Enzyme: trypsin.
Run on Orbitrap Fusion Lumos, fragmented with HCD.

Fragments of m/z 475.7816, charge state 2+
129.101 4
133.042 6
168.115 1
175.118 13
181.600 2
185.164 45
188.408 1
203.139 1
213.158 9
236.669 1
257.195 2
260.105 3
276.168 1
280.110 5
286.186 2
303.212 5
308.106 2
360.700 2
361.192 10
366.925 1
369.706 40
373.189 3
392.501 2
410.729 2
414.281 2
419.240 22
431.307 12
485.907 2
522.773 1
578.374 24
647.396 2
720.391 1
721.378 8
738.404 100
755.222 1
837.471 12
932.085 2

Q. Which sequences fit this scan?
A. LVC[+57.0215]FKKR [99%]

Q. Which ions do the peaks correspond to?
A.
ion	m/z
immonium C(cam)	133.042
y(1)	175.118
a(2)	185.164
b(2)	213.158
int(KK)	257.195
int(VC[+57.0215])	260.105
int(FK)	276.168
int(C[+57.0215]F-CO)	280.110
y(2)-NH3	286.186
y(2)	303.212
int(C[+57.0215]F)	308.106
y(5)-NH3++	361.192
y(5)++	369.706
b(3)	373.189
y(6)-NH3++	410.729
y(3)-NH3	414.281
y(6)++	419.240
y(3)	431.307
y(4)	578.374
y(5)-NH3	721.378
y(5)	738.404
y(6)	837.471

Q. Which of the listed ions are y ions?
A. y1, y2, y3, y4, y5 and y6.

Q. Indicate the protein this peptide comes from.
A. Glutathione S-transferase class-mu 26 kDa isozyme (P08515, Schistosoma japonicum), residues 176 to 182.

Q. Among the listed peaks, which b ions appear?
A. b2 and b3.

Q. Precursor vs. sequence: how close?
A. Error -4.7 ppm vs. calculated m/z 475.7838.